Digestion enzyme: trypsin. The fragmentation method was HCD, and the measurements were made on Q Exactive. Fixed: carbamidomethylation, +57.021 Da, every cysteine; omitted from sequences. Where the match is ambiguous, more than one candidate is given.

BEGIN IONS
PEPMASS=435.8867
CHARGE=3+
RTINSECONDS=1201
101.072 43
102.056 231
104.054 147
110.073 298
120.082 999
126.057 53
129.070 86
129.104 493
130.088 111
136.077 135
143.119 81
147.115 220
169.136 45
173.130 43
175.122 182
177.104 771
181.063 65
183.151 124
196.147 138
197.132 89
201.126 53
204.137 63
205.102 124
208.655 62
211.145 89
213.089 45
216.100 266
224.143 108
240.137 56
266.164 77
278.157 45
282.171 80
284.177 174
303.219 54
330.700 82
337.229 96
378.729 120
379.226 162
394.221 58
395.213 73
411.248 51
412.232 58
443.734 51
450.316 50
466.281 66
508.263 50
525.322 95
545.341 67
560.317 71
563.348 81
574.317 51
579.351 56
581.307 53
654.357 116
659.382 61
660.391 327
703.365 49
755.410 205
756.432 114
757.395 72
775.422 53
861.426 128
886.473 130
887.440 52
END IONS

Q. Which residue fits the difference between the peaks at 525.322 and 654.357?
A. The separation is 129.035, consistent with glutamate (E) at residue mass 129.043.

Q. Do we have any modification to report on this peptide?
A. The answer is no.

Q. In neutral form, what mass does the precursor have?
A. 1304.638 Da, found by subtracting 1.00728 from the m/z and multiplying the difference by 3.

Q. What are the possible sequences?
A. GFTNMTEIQHK
Reliability: very high

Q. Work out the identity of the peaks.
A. y1 at 147.115; y2 at 284.177; y3 at 412.232; y4 at 525.322; y5 at 654.357; y6 at 755.410; y7 at 886.473; y7^2 at 443.734; b2 at 205.102; y1-18 at 129.104; y1-17 at 130.088; y2-18 at 266.164; y3-17 at 395.213; a2 at 177.104; a3 at 278.157; immonium Q at 101.072; immonium E at 102.056; immonium M at 104.054; immonium H at 110.073; immonium F at 120.082

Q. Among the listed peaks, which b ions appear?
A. b2.

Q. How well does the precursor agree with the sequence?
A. The error is +15.3 ppm relative to the theoretical m/z of 435.8801.

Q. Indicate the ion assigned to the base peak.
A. mz=120.082; ion=immonium F; description=the immonium ion of phenylalanine